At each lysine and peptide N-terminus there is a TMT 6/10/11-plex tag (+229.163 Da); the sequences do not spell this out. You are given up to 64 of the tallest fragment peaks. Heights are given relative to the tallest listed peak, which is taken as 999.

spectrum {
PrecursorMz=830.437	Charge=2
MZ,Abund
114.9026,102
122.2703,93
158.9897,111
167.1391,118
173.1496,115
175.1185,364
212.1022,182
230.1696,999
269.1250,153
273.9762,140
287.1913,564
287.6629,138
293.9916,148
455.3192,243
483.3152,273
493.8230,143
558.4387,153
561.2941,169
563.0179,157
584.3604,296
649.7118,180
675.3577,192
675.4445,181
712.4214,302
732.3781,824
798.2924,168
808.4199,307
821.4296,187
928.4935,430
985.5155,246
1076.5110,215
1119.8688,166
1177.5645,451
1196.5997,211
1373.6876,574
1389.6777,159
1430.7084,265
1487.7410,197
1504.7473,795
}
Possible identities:
1. GPVTGASEGPGGAFAR - 99%
Calculated monoisotopic mass: 1658.8579 Da; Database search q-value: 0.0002; Neutral mass: 1658.859 Da; Residues the ladder does not order: P2-V3, G5-A6, S7-E8, P10-G12, A13-A15
Peak labels: 230.1696 is tag ion | 732.3781 is y8 | 1373.6876 is y15 | 287.1913 is b1 | 1177.5645 is y13 | 928.4935 is b8 | 175.1185 is y1 | 712.4214 is b6 | 584.3604 is b4 | 483.3152 is b3 | 985.5155 is b9 | 455.3192 is a3 | 1076.5110 is y12 | 1196.5997 is b12 | 675.3577 is y7 | 821.4296 is precursor-H2O++ | 212.1022 is internal GPG | 269.1250 is internal GPGG

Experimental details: The sample was sourced from Canis lupus familiaris. Experimental condition: strain: MDCK-II. Cleaved with trypsin. Mass spectrometer used: Orbitrap Fusion Lumos.